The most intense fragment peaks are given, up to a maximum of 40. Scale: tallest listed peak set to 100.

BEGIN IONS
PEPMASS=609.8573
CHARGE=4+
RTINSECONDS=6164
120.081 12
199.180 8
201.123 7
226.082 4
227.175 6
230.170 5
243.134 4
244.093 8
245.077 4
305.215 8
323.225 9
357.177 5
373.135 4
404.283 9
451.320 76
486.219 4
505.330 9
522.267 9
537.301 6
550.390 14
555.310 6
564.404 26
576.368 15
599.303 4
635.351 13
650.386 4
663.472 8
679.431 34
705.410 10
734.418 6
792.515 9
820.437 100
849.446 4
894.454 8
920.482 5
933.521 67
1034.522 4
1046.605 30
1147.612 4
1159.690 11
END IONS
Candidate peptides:
* [+304.2071]-VTAEDLILIENELDIK[+304.2071] (0.99)
Modifications: a TMTpro tag on the N-terminus and a TMTpro tag on K16 | Calculated mass: 2435.4020 Da | Precursor mass error: -0.8 ppm | Bond coverage: 12 of 15 | Protein match: Large ribosomal subunit protein bL21m (Mrpl21, A0A8I5ZYV7) | Position in protein: 215-230 | Protein's organism: Rattus norvegicus | Neutral mass: 2435.400 Da | Order taken from the database: I9-E12
Fragment annotation:
m/z 199.180: int LI-CO
m/z 226.082: int EN-H2O
m/z 227.175: int LI
m/z 243.134: int IE
m/z 244.093: int EN
m/z 245.077: int ED
m/z 305.215: intact tag
m/z 357.177: int IEN
m/z 373.135: int ENE
m/z 404.283: b1
m/z 451.320: y1
m/z 486.219: int IENE
m/z 505.330: b2
m/z 564.404: y2
m/z 576.368: b3
m/z 679.431: y3
m/z 705.410: b4
m/z 792.515: y4
m/z 820.437: b5
m/z 933.521: b6
m/z 1046.605: b7
m/z 1147.612: y7-NH3
m/z 1159.690: b8
Further peaks fit a co-eluting peptide: [+304.2071]-GC[+57.0215]IVDANLSVLNLVIVK[+304.2071] [z=4] - b2 522.267, y2 550.390, b3 635.351, y3 663.472, b4 734.418, b5 849.446, b6 920.482, b7 1034.522

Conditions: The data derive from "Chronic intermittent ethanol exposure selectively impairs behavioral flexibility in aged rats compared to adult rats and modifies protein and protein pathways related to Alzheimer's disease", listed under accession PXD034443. Sampled organism(s): Rattus norvegicus. Sample details: material: hippocampus; time: young adult (8 weeks old at start); tmt mix: ethanol gavage and water gavage rats; fraction: 20. Cleavage enzyme: trypsin. Spectrometer: Q Exactive HF.